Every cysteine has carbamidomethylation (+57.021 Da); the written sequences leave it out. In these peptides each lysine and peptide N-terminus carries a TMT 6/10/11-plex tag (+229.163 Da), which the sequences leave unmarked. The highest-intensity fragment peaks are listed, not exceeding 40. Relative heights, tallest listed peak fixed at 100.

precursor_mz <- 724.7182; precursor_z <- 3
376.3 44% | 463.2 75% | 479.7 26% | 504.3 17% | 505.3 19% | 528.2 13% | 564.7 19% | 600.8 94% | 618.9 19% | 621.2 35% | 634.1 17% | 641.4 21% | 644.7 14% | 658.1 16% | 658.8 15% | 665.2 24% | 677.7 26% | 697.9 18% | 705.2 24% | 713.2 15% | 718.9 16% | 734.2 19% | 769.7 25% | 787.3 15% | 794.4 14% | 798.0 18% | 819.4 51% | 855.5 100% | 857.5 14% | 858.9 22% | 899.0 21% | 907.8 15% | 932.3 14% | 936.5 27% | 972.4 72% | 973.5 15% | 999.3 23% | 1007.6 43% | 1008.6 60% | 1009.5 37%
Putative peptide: ANLISEDIESAISDSK, carrying a sodium ion in place of a proton (+21.982 Da) at an undetermined site
Reliability: probable
Source protein: Epidermal growth factor receptor kinase substrate 8 (EPS8, Q12929) | Location: 173-188 | Species: Homo sapiens
Ion assignments:
  855.5 b14(2+)
  600.8 y9(2+)
  463.2 y2
  972.4 b7
  376.3 y1
  936.5 y7
  641.4 b4
  899.0 b15(2+)
  618.9 b9(2+)
  697.9 b11(2+)
  798.0 b13(2+)
  718.9 prec-H2O(3+)
  658.8 y10(2+)
  973.5 b7+i
  857.5 b6
  528.2 b3

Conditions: Organism(s): Homo sapiens. Experimental condition: material: cells (streptavidin-enriched proximity-labeled proteins); genotype: doxycycline-inducible AT1R-APEX overexpression; extract: biotin-streptavidin enrichment; method: TMT multiplexed labeling, Orbitrap. Proteolytic enzyme: trypsin. Precursor fragmentation: CID. The fragment scans are low resolution (about ±0.5 m/z).